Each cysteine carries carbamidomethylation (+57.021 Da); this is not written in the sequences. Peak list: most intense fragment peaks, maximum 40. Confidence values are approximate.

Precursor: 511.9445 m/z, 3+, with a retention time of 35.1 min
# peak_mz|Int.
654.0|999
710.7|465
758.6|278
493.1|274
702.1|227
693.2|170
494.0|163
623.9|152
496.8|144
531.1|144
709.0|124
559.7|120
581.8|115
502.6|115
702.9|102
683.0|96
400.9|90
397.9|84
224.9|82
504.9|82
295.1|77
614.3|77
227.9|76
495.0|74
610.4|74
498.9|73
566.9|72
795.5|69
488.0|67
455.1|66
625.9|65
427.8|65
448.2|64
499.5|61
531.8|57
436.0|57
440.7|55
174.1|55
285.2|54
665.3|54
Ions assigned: 559.7 y10^2+, 654.0 y12^2+ +GM, 710.7 y13^2+ +N, 285.2 b3 +ING, 427.8 b8^2+, 531.8 b10-18^2+
Top hit: INGMSYSTLIHGLK
Conf.: 90%
Precursor error: +6.2 ppm
Bond coverage: 5 of 13
Protein: Large ribosomal subunit protein bL20 (rplT, A0A2T5IQY7)
Residues: 71-84
Observed mass: 1532.812 Da

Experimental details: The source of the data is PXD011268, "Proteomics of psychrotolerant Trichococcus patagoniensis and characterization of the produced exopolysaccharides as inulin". In terms of species, the sample is from Trichococcus patagoniensis. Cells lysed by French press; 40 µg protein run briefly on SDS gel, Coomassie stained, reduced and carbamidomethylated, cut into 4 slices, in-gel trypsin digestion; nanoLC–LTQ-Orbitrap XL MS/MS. The sample: strain: DSM 18806T; material: cells; treatment: growth at 0 °C; extract: French press lysate, in-gel tryptic digest; fraction: gel slice d. Enzyme: trypsin. Method used for fragmentation: CID. Fragment tolerance: 0.5 m/z.